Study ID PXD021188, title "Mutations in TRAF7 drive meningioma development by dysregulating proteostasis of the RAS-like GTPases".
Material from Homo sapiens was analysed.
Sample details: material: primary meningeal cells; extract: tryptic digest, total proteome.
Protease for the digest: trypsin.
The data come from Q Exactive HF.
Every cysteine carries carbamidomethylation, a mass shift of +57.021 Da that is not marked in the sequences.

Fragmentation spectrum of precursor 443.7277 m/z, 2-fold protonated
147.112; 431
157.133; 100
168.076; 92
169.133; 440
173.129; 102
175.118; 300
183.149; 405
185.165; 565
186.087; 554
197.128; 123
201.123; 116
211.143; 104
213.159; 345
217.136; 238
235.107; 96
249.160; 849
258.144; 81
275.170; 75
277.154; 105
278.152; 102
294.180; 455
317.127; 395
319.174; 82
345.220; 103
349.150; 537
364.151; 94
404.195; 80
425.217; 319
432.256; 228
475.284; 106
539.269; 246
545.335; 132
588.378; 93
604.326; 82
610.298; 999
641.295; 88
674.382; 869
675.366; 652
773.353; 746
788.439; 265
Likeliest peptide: IYANMFK
Confidence in the match: very high
Modifications: none
Calculated monoisotopic mass: 885.4419 Da
Mass error: -1.1 ppm
Explained intensity: 43%
Bonds covered: 6 of 6
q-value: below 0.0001
Observed mass: 885.441 Da
What each peak is:
- 147.11: y1+
- 249.16: a2+
- 277.15: b2+
- 294.18: y2+
- 317.13: ANM internal
- 349.15: YAN internal
- 425.22: y3+
- 539.27: y4+
- 610.30: y5+
- 773.35: y6+